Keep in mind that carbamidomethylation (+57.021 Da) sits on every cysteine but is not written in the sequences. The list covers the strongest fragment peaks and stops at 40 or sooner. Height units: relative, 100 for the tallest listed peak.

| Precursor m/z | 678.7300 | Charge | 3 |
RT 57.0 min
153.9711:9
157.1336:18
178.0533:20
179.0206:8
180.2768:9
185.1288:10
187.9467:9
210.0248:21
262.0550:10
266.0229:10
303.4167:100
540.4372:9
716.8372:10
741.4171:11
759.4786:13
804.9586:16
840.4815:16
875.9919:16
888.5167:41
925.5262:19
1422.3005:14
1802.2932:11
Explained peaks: [(759.4786, "y6"), (888.5167, "y7"), (804.9586, "y13(2+)"), (840.4815, "y14(2+)"), (875.9919, "y15(2+)"), (925.5262, "y16(2+)"), (185.1288, "b2"), (157.1336, "a2")]
First choice: ALVAAKIDNHIEKELLTR
How sure: probable
Mods: none | Chemical formula: C90H156N26O27 | Share of listed intensity explained: 37% | Backbone bonds with an ion: 6 of 17 | Neutral mass: 2033.168 Da | Order taken from the database: A1-L2, K6-I11, K13-R18

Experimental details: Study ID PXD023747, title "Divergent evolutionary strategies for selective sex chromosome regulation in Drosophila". The sample was obtained from Drosophila virilis. Enzyme used for proteolysis: trypsin. Acquisition: HCD on Q Exactive HF.